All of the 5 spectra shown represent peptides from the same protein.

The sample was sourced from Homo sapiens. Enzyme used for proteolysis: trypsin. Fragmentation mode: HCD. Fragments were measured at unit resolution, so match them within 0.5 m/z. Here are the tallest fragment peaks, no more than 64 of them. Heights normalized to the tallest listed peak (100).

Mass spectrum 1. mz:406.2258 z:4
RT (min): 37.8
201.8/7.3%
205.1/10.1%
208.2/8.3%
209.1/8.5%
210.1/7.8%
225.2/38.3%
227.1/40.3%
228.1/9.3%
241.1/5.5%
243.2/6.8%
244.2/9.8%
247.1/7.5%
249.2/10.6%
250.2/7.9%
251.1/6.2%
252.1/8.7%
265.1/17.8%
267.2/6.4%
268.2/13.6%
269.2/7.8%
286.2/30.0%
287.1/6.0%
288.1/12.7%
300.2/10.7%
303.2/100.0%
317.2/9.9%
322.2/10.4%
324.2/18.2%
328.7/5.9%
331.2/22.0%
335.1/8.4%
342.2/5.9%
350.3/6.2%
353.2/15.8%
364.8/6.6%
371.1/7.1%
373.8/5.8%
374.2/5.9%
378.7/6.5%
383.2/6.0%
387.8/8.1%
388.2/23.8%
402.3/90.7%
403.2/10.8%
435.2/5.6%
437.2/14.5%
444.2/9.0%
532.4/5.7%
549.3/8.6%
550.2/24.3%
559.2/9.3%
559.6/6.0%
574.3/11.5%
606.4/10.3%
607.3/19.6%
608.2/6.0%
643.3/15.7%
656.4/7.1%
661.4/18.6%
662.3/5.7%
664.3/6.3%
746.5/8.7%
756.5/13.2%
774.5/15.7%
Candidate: SHVLHSLLEGFVQR
Probability: 0.99
Peaks accounted for:
303.2 y2
402.3 y3
225.2 b2
286.2 y2-NH3
331.2 b6 2+
661.4 b6
324.2 b3
643.3 b6-H2O
774.5 b7
437.2 b4
756.5 b7-H2O
574.3 b5
403.2 y3 iso1
606.4 y5
444.2 b8 2+
549.3 y4
387.8 b7 2+
201.8 y3 2+
662.3 b6 iso1

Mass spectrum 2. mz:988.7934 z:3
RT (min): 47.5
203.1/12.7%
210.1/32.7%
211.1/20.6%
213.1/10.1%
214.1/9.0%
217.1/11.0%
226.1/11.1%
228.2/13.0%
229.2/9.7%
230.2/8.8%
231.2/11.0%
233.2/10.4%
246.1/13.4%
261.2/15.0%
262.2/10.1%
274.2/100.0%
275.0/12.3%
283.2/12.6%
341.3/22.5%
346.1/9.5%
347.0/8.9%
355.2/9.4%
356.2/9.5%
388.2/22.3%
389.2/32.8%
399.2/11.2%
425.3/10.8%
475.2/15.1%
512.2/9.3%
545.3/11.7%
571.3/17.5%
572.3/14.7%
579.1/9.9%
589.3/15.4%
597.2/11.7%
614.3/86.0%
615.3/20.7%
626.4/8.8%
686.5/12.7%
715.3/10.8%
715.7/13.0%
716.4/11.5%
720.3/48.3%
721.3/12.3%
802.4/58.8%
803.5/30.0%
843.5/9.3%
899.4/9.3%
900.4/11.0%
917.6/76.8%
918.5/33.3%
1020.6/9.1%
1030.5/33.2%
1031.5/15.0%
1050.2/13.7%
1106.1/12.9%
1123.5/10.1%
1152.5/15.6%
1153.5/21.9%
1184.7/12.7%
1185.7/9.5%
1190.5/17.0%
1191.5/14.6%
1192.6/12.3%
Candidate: [Gln->pyro-Glu]-QEFSNMFERPILNGQC[Carbamidomethyl]IDSTPQDVR
Probability: 0.99
Peaks accounted for:
274.2 y2
614.3 y5
917.6 y8
802.4 y7
720.3 b6
918.5 y8 iso1
1030.5 y9
389.2 y3
803.5 y7 iso1
388.2 b3
615.3 y5 iso1
1190.5 y10
1152.5 b9
589.3 b5
475.2 b4
1031.5 y9 iso1
1191.5 y10 iso1
721.3 b6 iso1
900.4 y8-NH3
715.3 y6
213.1 a2
899.4 y8-H2O

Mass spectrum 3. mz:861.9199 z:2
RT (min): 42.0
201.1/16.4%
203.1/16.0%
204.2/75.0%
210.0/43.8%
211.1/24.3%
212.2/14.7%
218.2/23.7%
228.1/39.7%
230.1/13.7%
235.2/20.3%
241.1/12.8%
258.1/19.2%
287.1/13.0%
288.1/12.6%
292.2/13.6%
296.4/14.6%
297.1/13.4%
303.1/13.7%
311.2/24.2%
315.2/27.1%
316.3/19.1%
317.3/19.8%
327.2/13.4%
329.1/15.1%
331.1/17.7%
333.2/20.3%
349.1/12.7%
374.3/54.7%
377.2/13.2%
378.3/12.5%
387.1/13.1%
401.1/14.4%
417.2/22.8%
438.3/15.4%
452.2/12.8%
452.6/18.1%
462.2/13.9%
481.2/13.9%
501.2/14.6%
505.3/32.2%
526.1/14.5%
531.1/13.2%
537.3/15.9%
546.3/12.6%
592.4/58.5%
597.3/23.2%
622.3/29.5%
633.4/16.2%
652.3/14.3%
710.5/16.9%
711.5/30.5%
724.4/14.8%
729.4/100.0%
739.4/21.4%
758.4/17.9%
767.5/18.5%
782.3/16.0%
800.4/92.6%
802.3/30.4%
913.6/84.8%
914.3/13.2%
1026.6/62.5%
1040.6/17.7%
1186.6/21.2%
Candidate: TSSGFGC[Carbamidomethyl]ILAHSMGLGK
Probability: 0.99
Peaks accounted for:
729.4 y7
800.4 y8
913.6 y9
204.2 y2
1026.6 y10
592.4 y6
374.3 y4
505.3 y5
622.3 y12 2+
315.2 b4-H2O
1186.6 y11
333.2 b4
317.3 y3
258.1 b3-H2O
537.3 b6
724.4 y14 2+
462.2 b5-H2O
452.2 a5

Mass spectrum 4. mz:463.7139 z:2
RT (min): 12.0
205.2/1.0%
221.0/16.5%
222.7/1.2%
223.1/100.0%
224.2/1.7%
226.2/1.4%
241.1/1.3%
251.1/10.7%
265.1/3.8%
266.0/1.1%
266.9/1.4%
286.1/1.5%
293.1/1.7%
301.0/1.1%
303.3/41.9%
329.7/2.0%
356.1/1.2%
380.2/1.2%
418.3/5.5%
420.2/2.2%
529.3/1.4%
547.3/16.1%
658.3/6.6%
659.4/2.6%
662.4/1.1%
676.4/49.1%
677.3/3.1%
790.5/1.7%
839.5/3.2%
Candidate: SYEEDKR
Probability: 0.99
Peaks accounted for:
223.1 a2
676.4 y5
303.3 y2
547.3 y4
251.1 b2
658.3 y5-H2O
418.3 y3
265.1 y4-H2O 2+
839.5 y6
677.3 y5 iso1
420.2 y6 2+

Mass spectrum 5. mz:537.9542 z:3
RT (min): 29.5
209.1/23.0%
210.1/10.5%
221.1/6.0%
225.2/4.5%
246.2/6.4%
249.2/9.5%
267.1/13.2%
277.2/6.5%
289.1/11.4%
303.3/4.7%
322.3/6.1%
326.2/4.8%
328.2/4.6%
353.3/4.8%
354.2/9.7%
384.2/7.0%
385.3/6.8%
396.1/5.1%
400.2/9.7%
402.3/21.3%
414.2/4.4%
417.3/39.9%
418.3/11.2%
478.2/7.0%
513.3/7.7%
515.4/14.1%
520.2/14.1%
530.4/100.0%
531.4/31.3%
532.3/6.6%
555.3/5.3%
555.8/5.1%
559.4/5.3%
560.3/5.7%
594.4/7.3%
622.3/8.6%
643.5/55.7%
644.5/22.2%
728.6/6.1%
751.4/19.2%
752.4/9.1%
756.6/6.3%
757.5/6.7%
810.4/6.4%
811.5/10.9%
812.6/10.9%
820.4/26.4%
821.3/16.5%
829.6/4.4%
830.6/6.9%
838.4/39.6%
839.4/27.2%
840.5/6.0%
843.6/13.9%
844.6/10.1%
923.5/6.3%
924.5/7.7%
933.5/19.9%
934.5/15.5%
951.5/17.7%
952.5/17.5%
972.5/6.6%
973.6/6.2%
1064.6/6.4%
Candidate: EPFEHESLLLNRK
Probability: 0.99
Peaks accounted for:
530.4 y4
643.5 y5
417.3 y3
838.4 b7-H2O
531.4 y4 iso1
839.4 b7-H2O iso1
209.1 b2-H2O or y3 2+
644.5 y5 iso1
751.4 b6-H2O
951.5 b8-H2O
843.6 y7
418.3 y3 iso1
400.2 y3-NH3
752.4 b6-H2O iso1
622.3 b5-H2O
972.5 y8
1064.6 b9-H2O
756.6 y6
322.3 y5 2+
555.3 y9 2+
303.3 y2

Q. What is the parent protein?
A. Helicase ARIP4 (RAD54L2, Q9Y4B4).

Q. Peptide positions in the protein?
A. TSSGFGCILAHSMGLGK (295-311), QEFSNMFERPILNGQCIDSTPQDVR (518-542), SHVLHSLLEGFVQR (548-561), EPFEHESLLLNRK (944-956), SYEEDKR (971-977).

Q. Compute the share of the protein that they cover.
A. Of 1467 residues, they cover 76 (5%).